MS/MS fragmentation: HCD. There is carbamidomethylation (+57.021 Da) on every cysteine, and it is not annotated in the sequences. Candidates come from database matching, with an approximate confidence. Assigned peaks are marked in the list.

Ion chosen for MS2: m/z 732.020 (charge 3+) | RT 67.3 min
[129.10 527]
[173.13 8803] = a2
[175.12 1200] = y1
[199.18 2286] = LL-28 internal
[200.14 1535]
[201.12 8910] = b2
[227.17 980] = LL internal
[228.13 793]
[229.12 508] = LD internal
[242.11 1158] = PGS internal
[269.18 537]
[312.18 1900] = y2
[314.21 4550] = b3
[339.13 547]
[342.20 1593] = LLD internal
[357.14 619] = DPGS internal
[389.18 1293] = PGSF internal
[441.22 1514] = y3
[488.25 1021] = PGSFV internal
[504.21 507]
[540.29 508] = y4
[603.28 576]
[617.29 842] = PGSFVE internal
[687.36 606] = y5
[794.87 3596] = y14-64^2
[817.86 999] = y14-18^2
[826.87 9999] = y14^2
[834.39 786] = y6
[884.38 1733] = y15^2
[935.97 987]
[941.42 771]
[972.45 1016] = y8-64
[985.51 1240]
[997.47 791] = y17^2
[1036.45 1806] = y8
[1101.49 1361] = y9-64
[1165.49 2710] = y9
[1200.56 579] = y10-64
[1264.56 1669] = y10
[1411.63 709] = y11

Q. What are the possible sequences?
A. SLLLDPGSFVESDM[+15.9949]FVEHR 0.99

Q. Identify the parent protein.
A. Propionyl-CoA carboxylase beta chain, mitochondrial (PCCB, P05166), residues 71 to 89.

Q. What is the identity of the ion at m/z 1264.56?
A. m/z 1264.56 is due to y10, that is, the last 10 residues (VESDMFVEHR), charge 1+.

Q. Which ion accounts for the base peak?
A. m/z 826.87 is due to y14^2, that is, the last 14 residues (PGSFVESDMFVEHR), charge 2+.